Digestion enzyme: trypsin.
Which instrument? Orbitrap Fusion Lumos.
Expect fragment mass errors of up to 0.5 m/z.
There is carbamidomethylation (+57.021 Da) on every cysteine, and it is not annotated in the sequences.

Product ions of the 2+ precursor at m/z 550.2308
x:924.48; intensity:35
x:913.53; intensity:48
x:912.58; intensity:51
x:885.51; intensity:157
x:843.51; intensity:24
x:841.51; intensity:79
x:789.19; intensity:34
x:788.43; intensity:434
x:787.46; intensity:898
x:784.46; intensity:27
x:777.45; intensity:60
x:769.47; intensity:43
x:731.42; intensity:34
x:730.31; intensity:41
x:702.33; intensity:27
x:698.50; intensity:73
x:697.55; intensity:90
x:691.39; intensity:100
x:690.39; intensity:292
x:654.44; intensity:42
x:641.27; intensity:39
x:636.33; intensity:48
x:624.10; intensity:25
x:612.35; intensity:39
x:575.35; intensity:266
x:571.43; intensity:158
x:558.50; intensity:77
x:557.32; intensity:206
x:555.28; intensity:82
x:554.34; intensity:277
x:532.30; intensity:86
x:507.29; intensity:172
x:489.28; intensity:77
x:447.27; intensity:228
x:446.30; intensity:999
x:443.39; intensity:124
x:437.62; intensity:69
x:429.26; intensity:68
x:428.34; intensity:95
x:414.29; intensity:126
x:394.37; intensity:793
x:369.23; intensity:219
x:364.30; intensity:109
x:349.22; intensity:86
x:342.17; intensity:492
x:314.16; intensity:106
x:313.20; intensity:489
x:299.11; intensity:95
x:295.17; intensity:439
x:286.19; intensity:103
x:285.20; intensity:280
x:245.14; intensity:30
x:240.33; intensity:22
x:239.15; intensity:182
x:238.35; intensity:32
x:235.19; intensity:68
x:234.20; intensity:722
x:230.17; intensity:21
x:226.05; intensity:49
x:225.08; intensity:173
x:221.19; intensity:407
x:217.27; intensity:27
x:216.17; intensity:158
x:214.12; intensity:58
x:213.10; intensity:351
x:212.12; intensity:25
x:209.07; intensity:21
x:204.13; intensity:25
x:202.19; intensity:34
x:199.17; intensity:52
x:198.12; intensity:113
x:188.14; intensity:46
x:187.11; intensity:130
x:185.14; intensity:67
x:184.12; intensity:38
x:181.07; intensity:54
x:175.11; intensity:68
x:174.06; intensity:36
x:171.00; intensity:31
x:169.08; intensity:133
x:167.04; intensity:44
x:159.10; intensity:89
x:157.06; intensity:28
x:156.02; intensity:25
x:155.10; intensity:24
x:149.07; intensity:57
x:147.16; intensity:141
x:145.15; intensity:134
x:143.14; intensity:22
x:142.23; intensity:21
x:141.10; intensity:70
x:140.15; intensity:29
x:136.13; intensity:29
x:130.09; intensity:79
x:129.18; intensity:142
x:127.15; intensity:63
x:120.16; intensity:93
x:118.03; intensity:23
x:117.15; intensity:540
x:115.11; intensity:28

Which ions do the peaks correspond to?
y1 = 147.16, y2 = 234.20, y3 = 349.22, y4 = 446.30, y5 = 575.35, y6 = 690.39, y7 = 787.46, y7^2+ = 394.37, b2 = 169.08, b4 = 313.20, b7 = 654.44, y1-H2O = 129.18, y2-H2O = 216.17, y5-H2O = 557.32, y7-H2O = 769.47, b3-NH3 = 209.07, b4-H2O = 295.17, b6-H2O = 507.29, b7-H2O = 636.33, a2 = 141.10, a3 = 198.12, a4 = 285.20, y4 13C = 447.27, y5-H2O 13C = 558.50, y6 13C = 691.39, y7 13C = 788.43

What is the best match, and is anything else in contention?
[-17.0265]-QGGSPDEPDSK
Match confidence: confident, 99%

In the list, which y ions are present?
y1, y2, y3, y4, y5, y6 and y7.

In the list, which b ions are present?
b2, b4 and b7.